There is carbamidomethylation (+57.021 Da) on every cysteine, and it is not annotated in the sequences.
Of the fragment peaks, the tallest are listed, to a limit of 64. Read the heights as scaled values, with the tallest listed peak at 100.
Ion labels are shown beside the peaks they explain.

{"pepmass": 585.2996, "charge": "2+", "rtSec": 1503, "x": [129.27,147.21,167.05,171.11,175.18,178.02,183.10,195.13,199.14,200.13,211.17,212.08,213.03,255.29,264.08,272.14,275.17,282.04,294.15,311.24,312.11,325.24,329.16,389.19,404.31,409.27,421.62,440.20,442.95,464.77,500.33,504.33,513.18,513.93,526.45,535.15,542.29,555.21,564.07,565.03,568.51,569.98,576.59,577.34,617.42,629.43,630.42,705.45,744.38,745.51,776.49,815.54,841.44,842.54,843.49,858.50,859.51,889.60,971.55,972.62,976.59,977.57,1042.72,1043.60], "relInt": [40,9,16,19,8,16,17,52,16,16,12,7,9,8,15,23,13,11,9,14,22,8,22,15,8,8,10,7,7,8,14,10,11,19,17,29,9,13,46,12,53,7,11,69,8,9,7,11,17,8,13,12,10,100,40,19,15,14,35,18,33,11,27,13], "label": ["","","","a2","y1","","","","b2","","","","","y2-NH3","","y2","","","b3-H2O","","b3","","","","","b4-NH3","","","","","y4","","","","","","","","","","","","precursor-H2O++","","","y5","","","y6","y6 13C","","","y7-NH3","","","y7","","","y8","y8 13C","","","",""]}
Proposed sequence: TPLNDEGK[Carbamyl]PR (strong, 90%)
Monoisotopic mass: 1168.5837 Da | Matched intensity: 21% | Cleavages seen: 7 of 9 | Order taken from the database: T1-P2, G7-K8

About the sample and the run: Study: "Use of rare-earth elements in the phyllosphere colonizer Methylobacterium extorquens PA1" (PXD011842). Organism(s): Methylorubrum extorquens PA1. Recorded for this sample: strain: PA1; material: bacterial cells. Digested with trypsin. Spectra were acquired by HCD fragmentation; the instrument was Orbitrap Fusion. Fragment m/z values are accurate only to about 0.5.